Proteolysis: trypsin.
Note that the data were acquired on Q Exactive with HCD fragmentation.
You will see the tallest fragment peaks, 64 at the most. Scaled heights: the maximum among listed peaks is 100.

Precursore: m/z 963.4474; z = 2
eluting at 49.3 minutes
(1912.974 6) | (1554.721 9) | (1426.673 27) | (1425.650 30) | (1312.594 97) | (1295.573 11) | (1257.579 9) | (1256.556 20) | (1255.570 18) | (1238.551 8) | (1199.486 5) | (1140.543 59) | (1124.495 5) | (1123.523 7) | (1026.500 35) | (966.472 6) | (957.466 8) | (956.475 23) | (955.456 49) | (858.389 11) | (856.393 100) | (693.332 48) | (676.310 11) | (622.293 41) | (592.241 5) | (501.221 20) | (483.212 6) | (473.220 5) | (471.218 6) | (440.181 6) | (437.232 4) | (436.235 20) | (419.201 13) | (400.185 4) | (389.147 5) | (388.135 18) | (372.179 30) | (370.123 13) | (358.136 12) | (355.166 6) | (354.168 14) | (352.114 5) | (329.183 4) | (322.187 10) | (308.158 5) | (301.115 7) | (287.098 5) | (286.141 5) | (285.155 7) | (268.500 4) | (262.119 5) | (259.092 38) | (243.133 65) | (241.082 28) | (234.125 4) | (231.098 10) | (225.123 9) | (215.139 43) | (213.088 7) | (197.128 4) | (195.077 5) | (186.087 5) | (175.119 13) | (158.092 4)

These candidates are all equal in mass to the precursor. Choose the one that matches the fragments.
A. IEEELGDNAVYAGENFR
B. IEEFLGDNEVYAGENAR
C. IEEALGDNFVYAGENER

The answer is A, IEEELGDNAVYAGENFR.

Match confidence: very high
Peak annotations: 175.119 [y1], 322.187 [y2], 436.235 [y3], 622.293 [y5], 693.332 [y6], 856.393 [y7], 955.456 [y8], 1026.500 [y9], 1140.543 [y10], 1255.570 [y11], 1312.594 [y12], 1554.721 [y14], 243.133 [b2], 372.179 [b3], 501.221 [b4], 158.092 [y1-NH3], 419.201 [y3-NH3], 676.310 [y6-NH3], 1123.523 [y10-NH3], 1238.551 [y11-NH3], 1295.573 [y12-NH3], 225.123 [b2-H2O], 354.168 [b3-H2O], 483.212 [b4-H2O], 215.139 [a2], 186.087 [int NA], 231.098 [int EE-CO], 234.125 [int NF-CO], 241.082 [int EE-H2O], 259.092 [int EE], 262.119 [int NF], 285.155 [int NAV], 286.141 [int LGD], 287.098 [int GDN], 301.115 [int DNA], 358.136 [int GDNA], 370.123 [int EEE-H2O], 388.135 [int EEE], 400.185 [int LGDN]